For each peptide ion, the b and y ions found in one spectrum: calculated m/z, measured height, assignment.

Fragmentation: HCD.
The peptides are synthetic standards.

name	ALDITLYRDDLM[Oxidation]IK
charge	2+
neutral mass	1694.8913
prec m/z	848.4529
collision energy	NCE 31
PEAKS
147.113 Th, 519 "y1"
185.128 Th, 360 "b2"
260.197 Th, 440 "y2"
300.155 Th, 999 "b3"
407.232 Th, 160 "y3"
413.239 Th, 80 "b4"
514.287 Th, 200 "b5"
520.316 Th, 280 "y4"
588.798 Th, 80 "b10++"
635.343 Th, 120 "y5"
642.337 Th, 120 "y10++"
698.879 Th, 440 "y11++"
756.392 Th, 160 "y12++"
906.471 Th, 80 "y7"
1061.563 Th, 200 "b9"
1069.535 Th, 160 "y8"
1176.589 Th, 879 "b10"
1182.619 Th, 120 "y9"
1283.666 Th, 280 "y10"
1289.674 Th, 280 "b11"
1436.709 Th, 440 "b12"
1511.777 Th, 80 "y12"
1549.793 Th, 120 "b13"

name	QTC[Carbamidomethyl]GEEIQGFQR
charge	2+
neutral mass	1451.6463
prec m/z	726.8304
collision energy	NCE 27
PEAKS
175.119 Th, 150 "y1"
230.114 Th, 240 "b2"
303.178 Th, 260 "y2"
390.144 Th, 70 "b3"
450.246 Th, 110 "y3"
507.267 Th, 939 "y4"
576.208 Th, 60 "b5"
612.277 Th, 250 "y10++"
635.326 Th, 999 "y5"
662.801 Th, 100 "y11++"
705.251 Th, 70 "b6"
748.410 Th, 619 "y6"
818.335 Th, 50 "b7"
877.453 Th, 679 "y7"
946.393 Th, 40 "b8"
1006.495 Th, 170 "y8"
1063.517 Th, 599 "y9"
1223.547 Th, 549 "y10"
1324.595 Th, 50 "y11"

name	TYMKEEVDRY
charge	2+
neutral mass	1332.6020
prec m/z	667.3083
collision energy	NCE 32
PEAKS
182.081 Th, 80 "y1"
265.118 Th, 639 "b2"
338.182 Th, 240 "y2"
396.159 Th, 60 "b3"
453.209 Th, 70 "y3"
469.733 Th, 320 "y7++"
535.253 Th, 440 "y8++"
552.278 Th, 150 "y4"
576.771 Th, 60 "b9++"
616.784 Th, 170 "y9++"
653.296 Th, 60 "b5"
681.320 Th, 430 "y5"
810.363 Th, 999 "y6"
938.458 Th, 769 "y7"
1069.498 Th, 659 "y8"

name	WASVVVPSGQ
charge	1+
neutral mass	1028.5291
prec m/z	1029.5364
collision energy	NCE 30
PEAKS
147.076 Th, 30 "y1"
204.098 Th, 90 "y2"
258.124 Th, 80 "b2"
291.130 Th, 70 "y3"
345.156 Th, 100 "b3"
388.183 Th, 999 "y4"
444.224 Th, 130 "b4"
487.251 Th, 250 "y5"
543.293 Th, 250 "b5"
642.361 Th, 100 "b6"

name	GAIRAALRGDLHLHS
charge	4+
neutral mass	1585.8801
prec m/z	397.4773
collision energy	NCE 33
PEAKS
106.050 Th, 130 "y1"
129.066 Th, 50 "b2"
243.109 Th, 190 "y2"
247.130 Th, 120 "y4++"
303.672 Th, 120 "y5++"
356.193 Th, 90 "y3"
397.219 Th, 20 "y11+++"
398.251 Th, 20 "b4"
405.259 Th, 30 "b8++"
411.239 Th, 10 "b12+++"
449.253 Th, 10 "y12+++"
469.288 Th, 20 "b5"
486.948 Th, 60 "y13+++"
491.283 Th, 999 "b10++"
493.252 Th, 50 "y4"
510.627 Th, 20 "y14+++"
540.325 Th, 20 "b6"
547.825 Th, 110 "b11++"
616.355 Th, 160 "b12++"
653.409 Th, 10 "b7"
672.897 Th, 40 "b13++"